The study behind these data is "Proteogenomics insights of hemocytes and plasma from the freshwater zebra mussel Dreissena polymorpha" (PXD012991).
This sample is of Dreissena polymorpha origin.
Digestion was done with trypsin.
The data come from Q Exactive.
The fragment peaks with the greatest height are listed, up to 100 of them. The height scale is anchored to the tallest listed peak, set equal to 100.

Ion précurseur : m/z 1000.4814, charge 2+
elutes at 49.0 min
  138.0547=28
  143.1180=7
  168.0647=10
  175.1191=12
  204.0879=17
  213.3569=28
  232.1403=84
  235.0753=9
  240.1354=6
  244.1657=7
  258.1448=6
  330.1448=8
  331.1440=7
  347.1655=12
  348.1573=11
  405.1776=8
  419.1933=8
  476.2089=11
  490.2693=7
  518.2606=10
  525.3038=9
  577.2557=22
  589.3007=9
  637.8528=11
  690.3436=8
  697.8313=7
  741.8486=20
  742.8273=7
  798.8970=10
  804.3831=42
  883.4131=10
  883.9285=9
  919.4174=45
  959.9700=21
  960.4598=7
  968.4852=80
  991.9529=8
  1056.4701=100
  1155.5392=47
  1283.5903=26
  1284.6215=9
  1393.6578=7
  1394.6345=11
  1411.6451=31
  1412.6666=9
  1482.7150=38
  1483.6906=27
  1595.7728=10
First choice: AVSM[Oxidation]LAQQVHDNLTEDGR
Match confidence: very strong
Next best: none
Modified residues: oxidation on M4; Theoretical neutral mass: 1998.9429 Da; Protein: ATP-dependent 6-phosphofructokinase (DPMN_022614, A0A9D4NMT4); Protein positions: 718-735; Protein's organism: Dreissena polymorpha; Measured neutral mass: 1998.948 Da
Peak identities:
y1 175.1191
y2 232.1403
y3 347.1655
y4 476.2089
y5 577.2557
y6 690.3436
y7 804.3831
y8 919.4174
y9 1056.4701
y10 1155.5392
y11 1283.5903
y12 1411.6451
y13 2+ 741.8486
y14 1595.7728
b3 258.1448
b4 405.1776
b5 518.2606
b6 589.3007
y3-NH3 330.1448
y12-H2O 1393.6578
y12-NH3 1394.6345
b3-H2O 240.1354
b6-CH4SO 525.3038
a2 143.1180
a5 490.2693
precursor-NH3 2+ 991.9529
int SM[Oxidation] 235.0753
int SM[Oxidation]L 348.1573
int SM[Oxidation]LA 419.1933